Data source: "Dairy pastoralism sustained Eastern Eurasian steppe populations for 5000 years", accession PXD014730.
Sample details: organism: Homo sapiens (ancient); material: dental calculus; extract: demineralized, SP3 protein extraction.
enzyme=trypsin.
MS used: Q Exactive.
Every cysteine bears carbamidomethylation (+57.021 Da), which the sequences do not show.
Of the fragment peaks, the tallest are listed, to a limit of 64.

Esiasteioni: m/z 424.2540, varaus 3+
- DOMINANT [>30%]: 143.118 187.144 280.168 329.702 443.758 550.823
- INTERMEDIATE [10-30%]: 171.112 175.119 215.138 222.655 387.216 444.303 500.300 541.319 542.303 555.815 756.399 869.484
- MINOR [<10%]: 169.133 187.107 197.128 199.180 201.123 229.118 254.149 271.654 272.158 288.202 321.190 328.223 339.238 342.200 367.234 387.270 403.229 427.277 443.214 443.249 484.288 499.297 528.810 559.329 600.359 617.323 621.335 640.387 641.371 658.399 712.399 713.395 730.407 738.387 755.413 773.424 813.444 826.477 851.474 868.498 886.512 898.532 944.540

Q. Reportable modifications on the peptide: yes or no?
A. No, nothing to report.

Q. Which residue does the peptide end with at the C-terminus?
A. Residue: arginine (R).

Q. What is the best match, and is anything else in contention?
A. AVTLLDVDRLR 0.99

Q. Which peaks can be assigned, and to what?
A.
175.119 → y1
288.202 → y2
444.303 → y3
222.655 → y3^2
559.329 → y4
280.168 → y4^2
658.399 → y5
329.702 → y5^2
773.424 → y6
387.216 → y6^2
886.512 → y7
443.758 → y7^2
500.300 → y8^2
550.823 → y9^2
600.359 → y10^2
171.112 → b2
272.158 → b3
427.277 → y3-NH3
541.319 → y4-H2O
542.303 → y4-NH3
271.654 → y4-NH3^2
640.387 → y5-H2O
641.371 → y5-NH3
321.190 → y5-NH3^2
755.413 → y6-H2O
756.399 → y6-NH3
868.498 → y7-H2O
869.484 → y7-NH3
254.149 → b3-H2O
367.234 → b4-H2O
143.118 → a2
187.144 → int TL-CO
197.128 → int TL-H2O
201.123 → int VT
215.138 → int TL
229.118 → int LD
328.223 → int TLL
342.200 → int LLD
443.214 → int LDVD
443.249 → int TLLD
484.288 → int VDRL

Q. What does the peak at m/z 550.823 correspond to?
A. m/z: 550.823 | Ion: y9^2 | Description: the last 9 residues (TLLDVDRLR), charge 2+

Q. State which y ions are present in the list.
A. y1, y2, y3, y4, y5, y6, y7, y8, y9 and y10.